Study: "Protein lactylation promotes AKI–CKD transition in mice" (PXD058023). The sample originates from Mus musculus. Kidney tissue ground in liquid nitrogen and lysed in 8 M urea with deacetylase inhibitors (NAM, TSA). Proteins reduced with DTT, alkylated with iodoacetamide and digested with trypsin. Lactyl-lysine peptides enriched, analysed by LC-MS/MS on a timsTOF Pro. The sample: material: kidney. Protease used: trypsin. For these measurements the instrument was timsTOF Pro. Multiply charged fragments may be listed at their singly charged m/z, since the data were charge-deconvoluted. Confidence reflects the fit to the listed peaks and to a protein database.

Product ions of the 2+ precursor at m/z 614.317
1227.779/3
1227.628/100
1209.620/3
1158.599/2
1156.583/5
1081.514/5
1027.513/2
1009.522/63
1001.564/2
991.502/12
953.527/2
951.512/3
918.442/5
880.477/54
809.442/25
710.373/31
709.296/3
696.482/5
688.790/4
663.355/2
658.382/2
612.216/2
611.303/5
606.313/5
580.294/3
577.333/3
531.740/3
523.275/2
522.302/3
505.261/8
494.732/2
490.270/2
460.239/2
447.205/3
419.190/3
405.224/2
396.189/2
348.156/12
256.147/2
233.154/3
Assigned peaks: 710.373 y5+, 809.442 y6+, 405.224 y6++, 880.477 y7+, 1009.522 y8+, 505.261 y8++, 1156.583 y9+, 348.156 b3+, 419.190 b4+, 918.442 b8+, 1081.514 b9+, 577.333 y4-H2O+, 991.502 y8-H2O+, 1227.628 p+
Candidates:
1. AFEAVDK[hydroxyisobutyryl]AYK, 0.55
2. AFEAVDKAYK[hydroxyisobutyryl], 0.10
The fragments leave the site open.
Observed mass: 1226.619 Da